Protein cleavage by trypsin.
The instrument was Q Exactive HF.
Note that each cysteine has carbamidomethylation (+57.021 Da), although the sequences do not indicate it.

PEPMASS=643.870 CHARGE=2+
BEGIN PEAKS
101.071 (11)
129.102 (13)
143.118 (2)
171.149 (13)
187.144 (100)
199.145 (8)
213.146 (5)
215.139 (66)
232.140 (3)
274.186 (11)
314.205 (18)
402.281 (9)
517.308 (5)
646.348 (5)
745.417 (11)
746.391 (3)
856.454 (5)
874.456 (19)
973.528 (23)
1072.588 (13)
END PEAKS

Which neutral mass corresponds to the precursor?
Neutral mass: 1285.725 Da; formula: (m/z − 1.00728) × 2.

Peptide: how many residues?
It contains 11 residues.

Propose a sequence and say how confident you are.
TIVVEVEDRVK
Probability correct: 99%

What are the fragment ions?
129.102: y1-H2O+
171.149: int VV-CO
187.144: a2+
199.145: int VV
215.139: b2+
314.205: b3+
402.281: y3+
517.308: y4+
646.348: y5+
745.417: y6+
856.454: y7-H2O+
874.456: y7+
973.528: y8+
1072.588: y9+

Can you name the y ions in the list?
y3, y4, y5, y6, y7, y8 and y9.

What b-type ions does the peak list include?
b2 and b3.

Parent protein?
Small ribosomal subunit protein uS17 (rpsQ, A0A147EWD8, Microbacterium testaceum), residues 47 to 57 (other genes whose proteins hold it: 1).